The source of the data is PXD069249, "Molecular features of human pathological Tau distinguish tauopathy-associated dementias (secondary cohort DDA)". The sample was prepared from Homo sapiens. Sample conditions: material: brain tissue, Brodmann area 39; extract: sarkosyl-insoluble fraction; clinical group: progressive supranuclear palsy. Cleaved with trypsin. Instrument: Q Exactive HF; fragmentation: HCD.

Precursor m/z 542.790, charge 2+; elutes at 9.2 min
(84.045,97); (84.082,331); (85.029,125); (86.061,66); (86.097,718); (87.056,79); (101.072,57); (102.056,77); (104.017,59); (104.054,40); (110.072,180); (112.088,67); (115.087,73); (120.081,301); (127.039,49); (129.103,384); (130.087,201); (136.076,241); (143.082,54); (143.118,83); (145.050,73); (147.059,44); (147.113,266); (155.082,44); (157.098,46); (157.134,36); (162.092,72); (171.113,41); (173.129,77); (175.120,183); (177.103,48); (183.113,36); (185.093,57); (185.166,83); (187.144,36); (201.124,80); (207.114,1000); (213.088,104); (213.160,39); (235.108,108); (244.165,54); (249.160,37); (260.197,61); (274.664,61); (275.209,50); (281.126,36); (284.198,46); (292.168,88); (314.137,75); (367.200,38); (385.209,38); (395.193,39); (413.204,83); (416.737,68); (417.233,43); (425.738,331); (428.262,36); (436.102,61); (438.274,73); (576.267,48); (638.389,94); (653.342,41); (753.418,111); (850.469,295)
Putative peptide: SFPDTVYKK - 99%
Modifications: none
Formula: C51H77N11O15
Calculated monoisotopic mass: 1083.5601 Da
Share of listed intensity explained: 59%
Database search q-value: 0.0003
From protein: Dihydropyrimidinase-related protein 5 (DPYSL5, Q9BPU6)
Annotation:
- 147.113: y(1)
- 275.209: y(2)
- 438.274: y(3)
- 638.389: y(5)
- 753.418: y(6)
- 850.469: y(7)
- 425.738: y(7) 2+
- 235.108: b(2)
- 129.103: y(1)-H2O
- 130.087: y(1)-NH3
- 416.737: y(7)-H2O 2+
- 207.114: a(2)
- 173.129: int. TV-CO
- 183.113: int. TV-H2O
- 185.093: int. PD-CO
- 201.124: int. TV
- 213.088: int. PD
- 292.168: int. YK
- 314.137: int. PDT
- 413.204: int. PDTV
- 576.267: int. PDTVY
- 84.082: imm. K-NH3
- 120.081: imm. F
- 136.076: imm. Y